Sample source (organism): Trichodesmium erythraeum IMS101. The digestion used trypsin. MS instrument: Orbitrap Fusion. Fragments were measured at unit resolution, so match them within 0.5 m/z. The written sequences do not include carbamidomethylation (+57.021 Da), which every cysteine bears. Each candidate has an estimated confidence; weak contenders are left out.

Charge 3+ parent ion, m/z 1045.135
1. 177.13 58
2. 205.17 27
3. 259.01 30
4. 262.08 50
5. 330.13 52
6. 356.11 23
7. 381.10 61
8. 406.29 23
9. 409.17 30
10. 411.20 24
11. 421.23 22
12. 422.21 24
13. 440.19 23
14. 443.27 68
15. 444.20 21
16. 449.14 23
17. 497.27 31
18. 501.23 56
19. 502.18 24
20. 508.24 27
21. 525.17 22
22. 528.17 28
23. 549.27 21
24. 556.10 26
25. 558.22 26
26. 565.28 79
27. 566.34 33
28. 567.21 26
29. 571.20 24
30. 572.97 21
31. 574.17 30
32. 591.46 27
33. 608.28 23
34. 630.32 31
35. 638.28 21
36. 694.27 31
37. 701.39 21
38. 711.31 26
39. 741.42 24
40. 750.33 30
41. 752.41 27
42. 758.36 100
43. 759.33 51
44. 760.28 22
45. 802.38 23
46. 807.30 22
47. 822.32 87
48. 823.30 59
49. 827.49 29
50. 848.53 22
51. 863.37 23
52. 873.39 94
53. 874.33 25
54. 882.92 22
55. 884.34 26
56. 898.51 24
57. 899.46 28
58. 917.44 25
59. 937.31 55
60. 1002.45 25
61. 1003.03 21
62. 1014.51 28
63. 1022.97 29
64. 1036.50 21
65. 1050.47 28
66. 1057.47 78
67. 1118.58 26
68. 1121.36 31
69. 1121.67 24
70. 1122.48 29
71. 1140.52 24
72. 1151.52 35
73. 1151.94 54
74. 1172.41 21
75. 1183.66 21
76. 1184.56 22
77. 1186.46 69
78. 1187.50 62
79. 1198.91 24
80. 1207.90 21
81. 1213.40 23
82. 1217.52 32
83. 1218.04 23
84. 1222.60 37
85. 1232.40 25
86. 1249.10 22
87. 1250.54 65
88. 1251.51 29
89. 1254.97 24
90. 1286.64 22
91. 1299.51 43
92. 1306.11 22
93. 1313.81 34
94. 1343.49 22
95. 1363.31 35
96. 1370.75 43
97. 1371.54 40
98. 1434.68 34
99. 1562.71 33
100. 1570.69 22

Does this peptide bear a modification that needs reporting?
Yes, the peptide bears oxidation on M26.

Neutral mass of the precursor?
Result 3132.383 Da; calc: (m/z − 1.00728) × 3.

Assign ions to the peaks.
565.28 (y(4)); 694.27 (y(5) +E); 822.32 (y(7) +GA); 937.31 (y(8) +D); 1050.47 (y(9) +L); 1121.36 (y(10) +A); 1250.54 (y(11) +E); 1434.68 (y(13) +AI); 1562.71 (y(14) +K); 1183.66 (y(21)^2); 1249.10 (y(22)^2 +M); 1313.81 (y(23)^2 +E); 1363.31 (y(24)^2 +V); 262.08 (b(3) +GFG); 409.17 (b(4) +F); 508.24 (b(5) +V); 1022.97 (y(18)-H2O^2); 750.33 (b(7)-H2O); 177.13 (a(2)); 205.17 (b(2) or b(4)^2); 566.34 (y(4) isotope); 823.30 (y(7) isotope); 1251.51 (y(11) isotope)

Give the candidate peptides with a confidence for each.
GFGFVEMSSENEEQKAIEALDGAEWM[Oxidation]GR 99%

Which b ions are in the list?
b3, b4 and b5.